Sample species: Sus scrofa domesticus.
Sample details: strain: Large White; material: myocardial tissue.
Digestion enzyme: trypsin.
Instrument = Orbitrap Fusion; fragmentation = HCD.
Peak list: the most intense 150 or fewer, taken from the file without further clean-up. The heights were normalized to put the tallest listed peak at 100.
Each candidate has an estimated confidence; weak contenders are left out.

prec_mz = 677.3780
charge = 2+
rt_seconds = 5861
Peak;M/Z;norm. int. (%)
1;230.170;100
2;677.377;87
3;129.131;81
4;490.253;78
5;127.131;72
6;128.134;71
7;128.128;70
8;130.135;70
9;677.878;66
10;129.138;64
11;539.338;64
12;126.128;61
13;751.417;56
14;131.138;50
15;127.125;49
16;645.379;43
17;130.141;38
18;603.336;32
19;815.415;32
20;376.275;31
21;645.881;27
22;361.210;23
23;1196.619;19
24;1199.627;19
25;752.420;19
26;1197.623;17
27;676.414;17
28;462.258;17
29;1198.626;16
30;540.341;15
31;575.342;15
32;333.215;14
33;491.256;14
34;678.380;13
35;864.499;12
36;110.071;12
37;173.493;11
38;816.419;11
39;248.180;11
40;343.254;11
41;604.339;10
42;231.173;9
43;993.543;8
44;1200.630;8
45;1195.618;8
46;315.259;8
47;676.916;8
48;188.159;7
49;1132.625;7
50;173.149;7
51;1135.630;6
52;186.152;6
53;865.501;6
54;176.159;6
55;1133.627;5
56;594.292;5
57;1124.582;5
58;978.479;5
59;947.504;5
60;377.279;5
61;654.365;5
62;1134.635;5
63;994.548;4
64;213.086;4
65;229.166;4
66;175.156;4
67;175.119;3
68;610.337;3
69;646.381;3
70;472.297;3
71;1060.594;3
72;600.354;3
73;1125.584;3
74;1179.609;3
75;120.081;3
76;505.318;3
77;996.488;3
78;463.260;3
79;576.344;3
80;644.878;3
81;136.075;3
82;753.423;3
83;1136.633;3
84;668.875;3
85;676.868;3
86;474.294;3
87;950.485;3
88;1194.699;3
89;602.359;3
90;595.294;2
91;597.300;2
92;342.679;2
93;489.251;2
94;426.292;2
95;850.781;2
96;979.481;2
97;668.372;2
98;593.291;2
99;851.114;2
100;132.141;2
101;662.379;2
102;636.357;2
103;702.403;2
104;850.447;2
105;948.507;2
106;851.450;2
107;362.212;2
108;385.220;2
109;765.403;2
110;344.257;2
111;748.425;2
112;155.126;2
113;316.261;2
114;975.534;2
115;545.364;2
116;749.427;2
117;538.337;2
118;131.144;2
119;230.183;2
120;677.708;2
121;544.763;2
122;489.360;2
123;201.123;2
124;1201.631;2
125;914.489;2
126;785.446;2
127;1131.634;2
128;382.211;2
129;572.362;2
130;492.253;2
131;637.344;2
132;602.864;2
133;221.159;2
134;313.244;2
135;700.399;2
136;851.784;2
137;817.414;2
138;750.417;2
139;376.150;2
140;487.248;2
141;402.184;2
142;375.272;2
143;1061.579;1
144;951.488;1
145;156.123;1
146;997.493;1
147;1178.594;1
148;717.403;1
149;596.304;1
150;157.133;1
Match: (tmt)-MELPDYK(tmt)
Confidence: confident, 99%
PTMs: a TMT 6/10/11-plex tag on the N-terminus and a TMT 6/10/11-plex tag on K7
Formula: C56[13C]8H102N10[15N]2O17S
Calculated monoisotopic mass: 1352.7416 Da
Neutral mass: 1352.741 Da
Fragment annotation:
| m/z | ion |
|---|---|
| 230.170 | intact tag |
| 677.377 | prec++ |
| 129.131 | reporter |
| 490.253 | b2 |
| 127.131 | reporter |
| 128.134 | reporter |
| 128.128 | reporter |
| 130.135 | reporter |
| 677.878 | prec++ 13C |
| 129.138 | reporter |
| 539.338 | y2 |
| 126.128 | reporter |
| 751.417 | y4 |
| 131.138 | reporter |
| 127.125 | reporter |
| 130.141 | reporter |
| 603.336 | b3 |
| 815.415 | b5 |
| 376.275 | y1 |
| 361.210 | b1 |
| 752.420 | y4 13C |
| 462.258 | a2 |
| 540.341 | y2 13C |
| 575.342 | a3 |
| 333.215 | a1 |
| 491.256 | b2 13C |
| 678.380 | prec++ 13C2 |
| 864.499 | y5 |
| 816.419 | b5 13C |
| 604.339 | b3 13C |
| 231.173 | intact tag 13C |
| 993.543 | y6 |
| 865.501 | y5 13C |
| 978.479 | b6 |
| 377.279 | y1 13C |
| 654.365 | y3 |
| 994.548 | y6 13C |
| 213.086 | int PD |
| 463.260 | a2 13C |
| 576.344 | a3 13C |
| 136.075 | imm Y |
| 753.423 | y4 13C2 |
| 668.875 | prec-H2O++ 13C |
| 950.485 | a6 |
| 979.481 | b6 13C |
| 668.372 | prec-H2O++ |
| 132.141 | reporter 13C |
| 636.357 | y3-H2O |
| 362.212 | b1 13C |
| 975.534 | y6-H2O |
| 131.144 | reporter |
| 637.344 | y3-NH3 |
| 376.150 | int PDY |
| 951.488 | a6 13C |